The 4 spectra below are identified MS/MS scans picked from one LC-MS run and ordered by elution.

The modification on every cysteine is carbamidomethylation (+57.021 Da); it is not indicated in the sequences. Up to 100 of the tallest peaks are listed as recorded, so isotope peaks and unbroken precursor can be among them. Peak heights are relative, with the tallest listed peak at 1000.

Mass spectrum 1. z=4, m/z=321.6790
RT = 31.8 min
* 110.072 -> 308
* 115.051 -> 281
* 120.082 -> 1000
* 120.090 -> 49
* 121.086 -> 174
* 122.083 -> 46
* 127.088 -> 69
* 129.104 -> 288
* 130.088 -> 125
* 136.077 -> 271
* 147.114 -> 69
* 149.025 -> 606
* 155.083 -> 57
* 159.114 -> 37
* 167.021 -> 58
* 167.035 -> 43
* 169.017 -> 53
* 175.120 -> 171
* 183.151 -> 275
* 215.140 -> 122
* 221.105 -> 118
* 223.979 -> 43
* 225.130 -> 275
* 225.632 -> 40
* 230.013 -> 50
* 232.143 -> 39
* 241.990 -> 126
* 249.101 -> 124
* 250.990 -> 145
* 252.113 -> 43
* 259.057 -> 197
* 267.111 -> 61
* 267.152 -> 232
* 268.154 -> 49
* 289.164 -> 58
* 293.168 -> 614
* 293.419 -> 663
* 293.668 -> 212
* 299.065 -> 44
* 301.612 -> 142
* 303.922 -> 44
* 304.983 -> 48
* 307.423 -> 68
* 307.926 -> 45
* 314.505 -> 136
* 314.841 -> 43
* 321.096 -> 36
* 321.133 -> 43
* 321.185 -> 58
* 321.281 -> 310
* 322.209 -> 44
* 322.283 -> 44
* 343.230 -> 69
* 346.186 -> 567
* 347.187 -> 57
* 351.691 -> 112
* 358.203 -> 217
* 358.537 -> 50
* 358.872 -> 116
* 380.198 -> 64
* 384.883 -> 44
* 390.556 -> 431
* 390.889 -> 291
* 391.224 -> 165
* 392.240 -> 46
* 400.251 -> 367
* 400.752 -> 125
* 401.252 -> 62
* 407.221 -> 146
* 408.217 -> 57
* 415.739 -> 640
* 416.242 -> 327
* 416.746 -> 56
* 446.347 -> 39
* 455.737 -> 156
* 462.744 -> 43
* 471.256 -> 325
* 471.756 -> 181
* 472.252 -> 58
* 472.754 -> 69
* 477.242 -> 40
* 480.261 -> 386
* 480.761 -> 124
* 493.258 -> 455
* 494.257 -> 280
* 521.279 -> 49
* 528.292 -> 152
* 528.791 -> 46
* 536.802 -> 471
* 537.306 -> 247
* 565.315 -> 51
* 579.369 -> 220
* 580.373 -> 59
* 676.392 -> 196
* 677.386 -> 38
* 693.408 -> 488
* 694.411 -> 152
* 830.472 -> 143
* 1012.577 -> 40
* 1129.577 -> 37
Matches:
- GGPLEHNYRLK 0.99
Fragment matches: 293.419 y9++++ iso1, 415.739 y6++, 293.168 y9++++, 693.408 y5+, 536.802 y8++, 390.556 y9+++, 480.261 y7++, 416.242 y6++ iso1, 471.256 y7-H2O++, 110.072 immonium H, 390.889 y9+++ iso1, 129.104 y1-H2O+, 115.051 b2+, 136.077 immonium Y, 537.306 y8++ iso1, 579.369 y4+, 358.203 y8+++, 293.668 y9++++ iso2, 676.392 y5-NH3+, 471.756 y7-H2O++ iso1, 391.224 y9+++ iso2, 694.411 y5+ iso1, 528.292 y8-NH3++, 407.221 y6-NH3++, 830.472 y6+, 130.088 y1-NH3+, 480.761 y7++ iso1, 147.114 y1+, 307.423 y10++++, 380.198 internal LEH, 580.373 y4+ iso1, 416.746 y6++ iso2, 358.537 y8+++ iso1, 528.791 y8-NH3++ iso1

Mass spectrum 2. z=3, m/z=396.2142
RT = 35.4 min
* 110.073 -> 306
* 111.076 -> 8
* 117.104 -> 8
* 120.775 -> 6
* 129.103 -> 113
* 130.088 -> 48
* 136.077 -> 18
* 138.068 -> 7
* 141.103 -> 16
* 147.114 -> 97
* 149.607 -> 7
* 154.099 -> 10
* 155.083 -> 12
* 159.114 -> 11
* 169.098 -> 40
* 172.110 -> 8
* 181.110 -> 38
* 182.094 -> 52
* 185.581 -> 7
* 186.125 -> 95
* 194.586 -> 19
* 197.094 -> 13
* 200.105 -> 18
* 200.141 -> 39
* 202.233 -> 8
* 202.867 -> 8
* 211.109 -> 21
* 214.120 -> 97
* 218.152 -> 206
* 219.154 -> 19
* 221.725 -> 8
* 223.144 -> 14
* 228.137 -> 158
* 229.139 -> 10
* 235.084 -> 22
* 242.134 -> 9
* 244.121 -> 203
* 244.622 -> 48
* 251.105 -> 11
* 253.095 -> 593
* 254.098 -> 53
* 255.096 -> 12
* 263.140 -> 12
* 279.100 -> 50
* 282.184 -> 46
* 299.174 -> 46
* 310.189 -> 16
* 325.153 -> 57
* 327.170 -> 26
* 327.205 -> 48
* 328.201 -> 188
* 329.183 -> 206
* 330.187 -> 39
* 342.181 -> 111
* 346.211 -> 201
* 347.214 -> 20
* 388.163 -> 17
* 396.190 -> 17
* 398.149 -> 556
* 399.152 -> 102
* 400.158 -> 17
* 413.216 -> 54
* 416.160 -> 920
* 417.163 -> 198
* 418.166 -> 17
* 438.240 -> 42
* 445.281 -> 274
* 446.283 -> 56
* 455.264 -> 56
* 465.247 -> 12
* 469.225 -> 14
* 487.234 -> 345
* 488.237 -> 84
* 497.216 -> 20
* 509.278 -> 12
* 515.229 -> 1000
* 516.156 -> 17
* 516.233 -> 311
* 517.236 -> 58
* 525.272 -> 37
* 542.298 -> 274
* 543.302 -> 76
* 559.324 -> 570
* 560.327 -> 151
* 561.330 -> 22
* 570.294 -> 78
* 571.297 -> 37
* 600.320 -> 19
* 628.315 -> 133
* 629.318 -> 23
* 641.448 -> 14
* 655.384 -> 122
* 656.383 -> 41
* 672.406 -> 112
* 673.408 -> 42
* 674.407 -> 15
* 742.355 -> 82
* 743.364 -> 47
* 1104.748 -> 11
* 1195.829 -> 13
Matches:
- HDYVLNVQAK 0.99
Fragment matches: 515.229 b4+, 416.160 b3+, 253.095 b2+, 559.324 y5+, 398.149 b3-H2O+, 487.234 a4+, 516.233 b4+ iso1, 110.073 immonium H, 445.281 y4+, 542.298 y5-NH3+, 329.183 y3-NH3+, 218.152 y2+, 346.211 y3+, 417.163 b3+ iso1, 328.201 y3-H2O+, 228.137 internal LN, 560.327 y5+ iso1, 628.315 b5+, 655.384 y6-NH3+, 129.103 y1-H2O+, 672.406 y6+, 342.181 internal NVQ, 399.152 b3-H2O+ iso1, 214.120 internal NV, 147.114 y1+, 186.125 internal NV-CO, 488.237 a4+ iso1, 742.355 b6+, 543.302 y5-NH3+ iso1, 517.236 b4+ iso2, 446.283 y4+ iso1, 455.264 internal LNVQ, 413.216 internal NVQA, 254.098 b2+ iso1, 279.100 internal DY, 327.205 internal VLN, 130.088 y1-NH3+, 743.364 b6+ iso1, 299.174 internal VQA, 673.408 y6+ iso1, 656.383 y6-NH3+ iso1, 200.141 y2-H2O+, 330.187 y3-NH3+ iso1, 629.318 b5+ iso1, 235.084 b2-H2O+, 561.330 y5+ iso2, 497.216 b4-H2O+, 347.214 y3+ iso1, 600.320 a5+, 219.154 y2+ iso1, 200.105 internal QA, 136.077 immonium Y, 418.166 b3+ iso2, 400.158 b3-H2O+ iso2, 388.163 a3+, 674.407 y6+ iso2, 223.144 y4++, 263.140 internal YV, 251.105 internal DY-CO, 229.139 internal LN iso1, 172.110 internal QA-CO, 111.076 immonium H iso1

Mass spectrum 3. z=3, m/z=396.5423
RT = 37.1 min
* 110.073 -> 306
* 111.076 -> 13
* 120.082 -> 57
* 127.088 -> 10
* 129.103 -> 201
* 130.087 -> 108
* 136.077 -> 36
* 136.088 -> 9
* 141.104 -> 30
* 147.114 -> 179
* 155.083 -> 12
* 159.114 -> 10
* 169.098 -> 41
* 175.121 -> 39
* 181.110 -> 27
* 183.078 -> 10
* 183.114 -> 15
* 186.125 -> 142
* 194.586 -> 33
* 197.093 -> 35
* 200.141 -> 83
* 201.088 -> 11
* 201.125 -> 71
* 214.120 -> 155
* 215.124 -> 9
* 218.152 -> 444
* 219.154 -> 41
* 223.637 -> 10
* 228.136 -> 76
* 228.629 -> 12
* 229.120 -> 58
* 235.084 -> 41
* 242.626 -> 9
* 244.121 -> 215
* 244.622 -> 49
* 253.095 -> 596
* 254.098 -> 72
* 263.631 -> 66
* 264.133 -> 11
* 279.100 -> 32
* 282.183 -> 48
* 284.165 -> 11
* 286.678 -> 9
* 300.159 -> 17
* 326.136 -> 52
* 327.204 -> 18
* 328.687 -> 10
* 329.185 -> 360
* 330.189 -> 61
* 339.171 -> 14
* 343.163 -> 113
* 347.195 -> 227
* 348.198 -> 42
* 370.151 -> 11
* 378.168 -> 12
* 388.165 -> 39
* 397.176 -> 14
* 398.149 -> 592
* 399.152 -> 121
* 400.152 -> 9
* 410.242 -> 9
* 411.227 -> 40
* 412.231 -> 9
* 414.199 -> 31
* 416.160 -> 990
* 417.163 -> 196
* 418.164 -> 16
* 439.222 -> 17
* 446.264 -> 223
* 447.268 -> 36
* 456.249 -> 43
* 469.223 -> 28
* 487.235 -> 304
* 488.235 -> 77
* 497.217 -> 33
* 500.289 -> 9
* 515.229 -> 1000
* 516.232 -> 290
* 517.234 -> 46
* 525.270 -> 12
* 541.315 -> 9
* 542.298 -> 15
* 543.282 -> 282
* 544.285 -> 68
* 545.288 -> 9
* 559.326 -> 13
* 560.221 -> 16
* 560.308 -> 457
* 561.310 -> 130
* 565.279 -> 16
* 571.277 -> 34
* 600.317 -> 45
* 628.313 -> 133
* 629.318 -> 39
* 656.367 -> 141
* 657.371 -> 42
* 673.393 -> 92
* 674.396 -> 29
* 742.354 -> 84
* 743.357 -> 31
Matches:
- HDYVLNVQ[Deamidated]AK 0.99
Fragment matches: 515.229 b4+, 416.160 b3+, 253.095 b2+, 398.149 b3-H2O+, 560.308 y5+, 218.152 y2+, 329.185 y3-H2O+, 110.073 immonium H, 487.235 a4+, 516.232 b4+ iso1, 543.282 y5-NH3+, 347.195 y3+, 446.264 y4+, 129.103 y1-H2O+, 417.163 b3+ iso1, 147.114 y1+, 214.120 internal NV, 186.125 internal NV-CO, 656.367 y6-NH3+, 628.313 b5+, 561.310 y5+ iso1, 399.152 b3-H2O+ iso1, 343.163 internal NVQ[Deamidated], 130.087 y1-NH3+, 673.393 y6+, 742.354 b6+, 200.141 y2-H2O+, 488.235 a4+ iso1, 228.136 internal LN, 254.098 b2+ iso1, 201.125 y2-NH3+, 544.285 y5-NH3+ iso1, 330.189 y3-H2O+ iso1, 229.120 internal VQ[Deamidated], 517.234 b4+ iso2, 600.317 a5+, 456.249 internal LNVQ[Deamidated], 657.371 y6-NH3+ iso1, 348.198 y3+ iso1, 219.154 y2+ iso1, 235.084 b2-H2O+, 388.165 a3+, 629.318 b5+ iso1, 447.268 y4+ iso1, 136.077 immonium Y, 497.217 b4-H2O+, 279.100 internal DY, 414.199 internal NVQ[Deamidated]A, 743.357 b6+ iso1, 674.396 y6+ iso1, 327.204 internal VLN, 300.159 internal VQ[Deamidated]A, 418.164 b3+ iso2, 111.076 immonium H iso1, 378.168 internal DYV, 201.088 internal Q[Deamidated]A, 328.687 y6-NH3++, 223.637 y4++, 400.152 b3-H2O+ iso2, 545.288 y5-NH3+ iso2, 215.124 internal NV iso1

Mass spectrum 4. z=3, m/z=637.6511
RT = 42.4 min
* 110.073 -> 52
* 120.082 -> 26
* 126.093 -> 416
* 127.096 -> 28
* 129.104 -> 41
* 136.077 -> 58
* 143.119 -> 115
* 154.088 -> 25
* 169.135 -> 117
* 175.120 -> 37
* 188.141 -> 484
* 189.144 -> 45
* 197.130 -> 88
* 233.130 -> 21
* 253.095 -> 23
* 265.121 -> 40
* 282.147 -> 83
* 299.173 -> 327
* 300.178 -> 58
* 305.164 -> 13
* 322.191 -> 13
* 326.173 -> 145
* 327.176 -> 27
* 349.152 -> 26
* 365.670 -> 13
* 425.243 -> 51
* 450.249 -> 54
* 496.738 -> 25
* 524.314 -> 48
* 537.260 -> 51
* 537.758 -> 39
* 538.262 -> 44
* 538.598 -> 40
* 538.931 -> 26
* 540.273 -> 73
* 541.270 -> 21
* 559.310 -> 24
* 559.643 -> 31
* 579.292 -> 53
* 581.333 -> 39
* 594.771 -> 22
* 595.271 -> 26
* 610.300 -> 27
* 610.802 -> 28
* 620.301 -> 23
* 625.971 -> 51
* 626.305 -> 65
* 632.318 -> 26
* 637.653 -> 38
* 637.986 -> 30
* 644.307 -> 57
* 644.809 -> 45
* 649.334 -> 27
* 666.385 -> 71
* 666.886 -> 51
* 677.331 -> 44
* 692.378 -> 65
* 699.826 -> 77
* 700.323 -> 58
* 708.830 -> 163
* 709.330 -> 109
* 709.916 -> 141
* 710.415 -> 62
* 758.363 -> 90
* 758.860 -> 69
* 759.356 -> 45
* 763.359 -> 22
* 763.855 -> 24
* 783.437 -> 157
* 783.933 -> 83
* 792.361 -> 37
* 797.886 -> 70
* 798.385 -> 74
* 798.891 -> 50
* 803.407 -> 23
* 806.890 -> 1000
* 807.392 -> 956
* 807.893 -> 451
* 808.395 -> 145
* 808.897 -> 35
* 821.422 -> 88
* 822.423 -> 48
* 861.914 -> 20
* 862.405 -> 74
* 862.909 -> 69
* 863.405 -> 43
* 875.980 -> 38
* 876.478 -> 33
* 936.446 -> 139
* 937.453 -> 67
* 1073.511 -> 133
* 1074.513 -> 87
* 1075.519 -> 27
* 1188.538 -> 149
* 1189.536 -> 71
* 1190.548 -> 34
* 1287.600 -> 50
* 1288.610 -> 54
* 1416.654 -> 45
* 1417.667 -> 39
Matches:
- [Carbamyl]-KQPVEVDHDQLEQFR 0.90
Fragment matches: 1073.511 b9-H2O+, 821.422 b7-H2O+, 1074.513 b9-H2O+ iso1, 699.826 y11-NH3++, 798.385 y13-NH3++ iso1, 797.886 y13-NH3++, 692.378 y5+, 700.323 y11-NH3++ iso1, 450.249 y3+, 579.292 y4+, 110.073 immonium H, 537.260 b9-H2O++, 798.891 y13-NH3++ iso2, 822.423 b7-H2O+ iso1, 538.262 b9-H2O++ iso2, 537.758 b9-H2O++ iso1, 637.653 precursor+++, 175.120 y1+, 637.986 precursor+++ iso1, 610.802 b10++ iso1, 1075.519 b9-H2O+ iso2, 610.300 b10++, 120.082 immonium F, 803.407 y6-NH3+, 861.914 y14-NH3++, 322.191 y2+, 305.164 y2-NH3+

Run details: Source species: Homo sapiens. Proteins were digested with trypsin. Fragmentation method: HCD.